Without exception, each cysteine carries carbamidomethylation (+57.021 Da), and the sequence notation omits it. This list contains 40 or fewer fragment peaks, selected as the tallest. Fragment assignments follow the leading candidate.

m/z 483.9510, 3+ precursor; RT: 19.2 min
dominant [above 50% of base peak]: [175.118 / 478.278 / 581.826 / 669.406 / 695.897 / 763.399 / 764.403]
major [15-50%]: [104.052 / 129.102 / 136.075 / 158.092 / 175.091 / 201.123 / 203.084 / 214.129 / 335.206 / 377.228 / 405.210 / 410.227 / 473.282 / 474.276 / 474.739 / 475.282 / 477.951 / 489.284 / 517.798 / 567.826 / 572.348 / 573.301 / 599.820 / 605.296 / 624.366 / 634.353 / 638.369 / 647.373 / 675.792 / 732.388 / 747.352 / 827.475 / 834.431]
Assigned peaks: [(478.278, "parent-NH3 3+"), (669.406, "y6"), (581.826, "b11 2+"), (175.118, "y1"), (764.403, "b7-NH3"), (473.282, "y4"), (335.206, "y6 2+"), (489.284, "b9 2+"), (517.798, "b10 2+"), (477.951, "parent-H2O 3+"), (214.129, "b3 2+"), (647.373, "y12 2+"), (827.475, "y8"), (638.369, "b12 2+"), (410.227, "b3-NH3"), (572.348, "y5"), (158.092, "y1-NH3")]
Putative peptide: RNRPVSAPVGQLR
Confidence: 99%
PTMs: none; Molecular formula: C61H108N24O17; Monoisotopic mass: 1448.8324 Da; Error: -0.9 ppm; Intensity explained: 53%; Cleavages seen: 9 of 12; Measured neutral mass: 1448.831 Da; Residues whose order the peaks leave open: N2-R3, P4-V5, S6-A7

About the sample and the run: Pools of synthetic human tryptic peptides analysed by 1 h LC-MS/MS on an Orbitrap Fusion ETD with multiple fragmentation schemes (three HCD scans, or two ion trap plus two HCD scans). Sample details: run type: standard. The spectra were recorded with HCD fragmentation. These are synthetic peptides, not a digest.